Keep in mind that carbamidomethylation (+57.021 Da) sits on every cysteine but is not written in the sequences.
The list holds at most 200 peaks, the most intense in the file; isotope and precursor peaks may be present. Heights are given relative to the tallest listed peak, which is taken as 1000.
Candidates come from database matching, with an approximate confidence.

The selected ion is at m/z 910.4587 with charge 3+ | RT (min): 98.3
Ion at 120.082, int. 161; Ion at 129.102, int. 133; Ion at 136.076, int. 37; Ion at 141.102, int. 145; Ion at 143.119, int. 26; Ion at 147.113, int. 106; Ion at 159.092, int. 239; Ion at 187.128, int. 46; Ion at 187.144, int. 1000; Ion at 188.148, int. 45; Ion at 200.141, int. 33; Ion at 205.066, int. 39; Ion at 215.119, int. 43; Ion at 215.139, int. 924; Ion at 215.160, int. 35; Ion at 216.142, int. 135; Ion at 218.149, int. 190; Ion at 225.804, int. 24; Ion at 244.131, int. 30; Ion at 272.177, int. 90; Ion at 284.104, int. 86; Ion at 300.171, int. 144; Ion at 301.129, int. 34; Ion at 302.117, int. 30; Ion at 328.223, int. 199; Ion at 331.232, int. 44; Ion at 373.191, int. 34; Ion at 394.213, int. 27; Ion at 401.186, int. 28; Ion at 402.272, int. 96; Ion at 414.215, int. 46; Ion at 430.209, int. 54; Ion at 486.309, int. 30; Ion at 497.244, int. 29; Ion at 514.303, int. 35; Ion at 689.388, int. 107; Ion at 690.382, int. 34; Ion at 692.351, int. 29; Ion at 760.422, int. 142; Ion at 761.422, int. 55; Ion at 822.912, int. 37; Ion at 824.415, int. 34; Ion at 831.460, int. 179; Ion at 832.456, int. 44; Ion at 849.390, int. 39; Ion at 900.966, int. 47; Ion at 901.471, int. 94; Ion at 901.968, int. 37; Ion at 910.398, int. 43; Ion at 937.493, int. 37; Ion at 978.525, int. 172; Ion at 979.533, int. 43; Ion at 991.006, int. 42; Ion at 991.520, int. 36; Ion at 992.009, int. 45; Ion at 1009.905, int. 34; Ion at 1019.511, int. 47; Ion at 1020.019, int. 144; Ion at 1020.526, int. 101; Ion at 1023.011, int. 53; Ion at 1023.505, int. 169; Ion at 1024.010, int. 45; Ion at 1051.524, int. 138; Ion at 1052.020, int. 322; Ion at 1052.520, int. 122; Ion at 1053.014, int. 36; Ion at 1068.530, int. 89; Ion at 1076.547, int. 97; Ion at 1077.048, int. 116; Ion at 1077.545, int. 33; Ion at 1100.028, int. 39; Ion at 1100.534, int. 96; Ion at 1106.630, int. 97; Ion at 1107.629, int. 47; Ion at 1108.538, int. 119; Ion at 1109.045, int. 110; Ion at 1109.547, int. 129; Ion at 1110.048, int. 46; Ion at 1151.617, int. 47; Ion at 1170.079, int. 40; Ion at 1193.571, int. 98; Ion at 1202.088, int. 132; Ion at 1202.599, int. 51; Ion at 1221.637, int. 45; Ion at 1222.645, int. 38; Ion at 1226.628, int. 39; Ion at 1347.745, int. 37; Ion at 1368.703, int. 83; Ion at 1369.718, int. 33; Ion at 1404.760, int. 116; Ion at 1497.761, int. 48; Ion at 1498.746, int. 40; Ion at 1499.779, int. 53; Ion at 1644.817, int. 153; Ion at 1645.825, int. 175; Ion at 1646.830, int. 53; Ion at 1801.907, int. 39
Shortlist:
1. TIIWNGPM(+15.99)GVFEFDKFAAGTEAIAK	0.99
Modified residues: oxidation on M8; Chemical formula: C127H189N29O36S; Calculated monoisotopic mass: 2728.3571 Da; Intensity explained: 77%; Cleavages seen: 20 of 24; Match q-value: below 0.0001; Species: Solanum lycopersicum; Neutral mass: 2728.354 Da; Residues the ladder does not order: T1-I2, P7-M8, G9-V10, G19-T20
Peak assignments: imm. F (120.082); y1-H2O (129.102); y1 (147.113); imm. W (159.092); a2 (187.144); a2 13C (188.148); y2-H2O (200.141); int(M(+15.99)G) (205.066); b2 (215.139); b2 13C (216.142); y2 (218.149); int(DK) (244.131); int(IW-CO) (272.177); int(IW) (300.171); int(WN) (301.129); int(GPM(+15.99)) (302.117); b3 (328.223); y3 (331.232); int(PM(+15.99)GV) (401.186); y4 (402.272); int(IWN) (414.215); a4 (486.309); b4 (514.303); y7 (689.388); y8 (760.422); y8 13C (761.422); y15(2+) (822.912); y9 (831.460); y9 13C (832.456); y17(2+) (900.966); y17(2+) 13C (901.471); y17(2+) 13C2 (901.968); y10 (978.525); y10 13C (979.533); y19-CH4SO(2+) (991.006); y19(2+) (1023.011); y20(2+) (1051.524); y20(2+) 13C (1052.020); y20(2+) 13C2 (1052.520); y20(2+) 13C3 (1053.014); b10-NH3 (1068.530); y21-CH4SO(2+) (1076.547); y21-CH4SO(2+) 13C (1077.048); y21-CH4SO(2+) 13C2 (1077.545); b20(2+) (1100.028); b20(2+) 13C (1100.534); y11 (1106.630); y11 13C (1107.629); y21(2+) (1108.538); y21(2+) 13C (1109.045); y21(2+) 13C2 (1109.547); y21(2+) 13C3 (1110.048); y12 (1221.637); y12 13C (1222.645); y13 (1368.703); y13 13C (1369.718); y14 (1497.761); y15 (1644.817); y15 13C (1645.825); y15 13C2 (1646.830)

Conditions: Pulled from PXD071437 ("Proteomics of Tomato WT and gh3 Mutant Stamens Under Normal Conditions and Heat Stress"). The biological source of the sample is Solanum lycopersicum. Recorded for this sample: strain: Micro-Tom; material: stamens from 10 mm floral buds. Digest: trypsin. The spectra were recorded on Q Exactive.